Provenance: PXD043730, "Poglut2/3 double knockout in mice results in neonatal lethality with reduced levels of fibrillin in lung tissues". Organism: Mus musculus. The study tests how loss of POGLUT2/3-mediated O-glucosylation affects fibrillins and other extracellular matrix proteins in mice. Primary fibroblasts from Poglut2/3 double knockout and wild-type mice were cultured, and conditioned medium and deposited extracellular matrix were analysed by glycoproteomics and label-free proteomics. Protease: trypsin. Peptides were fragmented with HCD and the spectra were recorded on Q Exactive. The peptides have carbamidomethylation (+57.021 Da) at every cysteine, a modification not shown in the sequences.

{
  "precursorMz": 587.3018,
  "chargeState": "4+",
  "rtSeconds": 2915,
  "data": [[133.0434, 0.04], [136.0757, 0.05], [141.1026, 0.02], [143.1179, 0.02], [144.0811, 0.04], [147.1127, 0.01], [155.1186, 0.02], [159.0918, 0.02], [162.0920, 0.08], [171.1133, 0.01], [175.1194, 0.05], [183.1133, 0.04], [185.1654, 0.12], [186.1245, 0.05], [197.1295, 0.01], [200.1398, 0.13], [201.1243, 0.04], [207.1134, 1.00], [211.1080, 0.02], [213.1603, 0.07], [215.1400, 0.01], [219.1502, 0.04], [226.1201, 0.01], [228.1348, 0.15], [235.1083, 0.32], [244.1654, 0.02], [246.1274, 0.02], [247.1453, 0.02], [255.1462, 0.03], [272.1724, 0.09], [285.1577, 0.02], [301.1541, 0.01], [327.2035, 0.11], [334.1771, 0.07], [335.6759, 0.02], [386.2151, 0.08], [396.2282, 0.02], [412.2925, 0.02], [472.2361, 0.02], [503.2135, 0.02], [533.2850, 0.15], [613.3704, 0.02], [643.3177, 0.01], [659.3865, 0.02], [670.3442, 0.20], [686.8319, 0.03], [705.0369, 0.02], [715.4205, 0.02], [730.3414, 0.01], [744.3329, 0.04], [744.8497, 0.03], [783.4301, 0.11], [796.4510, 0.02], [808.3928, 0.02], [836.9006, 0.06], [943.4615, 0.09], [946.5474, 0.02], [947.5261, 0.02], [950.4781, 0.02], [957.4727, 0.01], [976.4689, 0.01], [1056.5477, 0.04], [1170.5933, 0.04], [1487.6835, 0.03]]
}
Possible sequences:
  SFVLNLGKDSN(deam)NLCLHFNPR - likely
  SFVLNLGKDSNN(deam)LCLHFNPR - long shot
These differ only in where the modification sits.
Organism: Mus musculus | Measured neutral mass: 2345.178 Da
Assignments (best match): Imm-C(cam) 133.04 | internal-LG-CO 143.12 | internal-LG 171.11 | y1 175.12 | internal-VL-CO 185.17 | internal-GK 186.12 | internal-LN-CO 200.14 | a2 207.11 | internal-VL 213.16 | internal-FV-CO 219.15 | internal-LN 228.13 | b2 235.11 | internal-FV 247.15 | y2-NH3 255.15 | y2 272.17 | internal-NLG 285.16 | internal-GKD 301.15 | internal-VLN 327.20 | b3 334.18 | y5++ 335.68 | y3 386.22 | y7++ 472.24 | y4 533.29 | y10++ 643.32 | y5 670.34 | y11++ 686.83 | y12++ 744.33 | y6 783.43 | y13++ 808.39 | y14++ 836.90 | y7 943.46 | y16++ 950.48 | y8 1056.55 | y9 1170.59 | y12 1487.68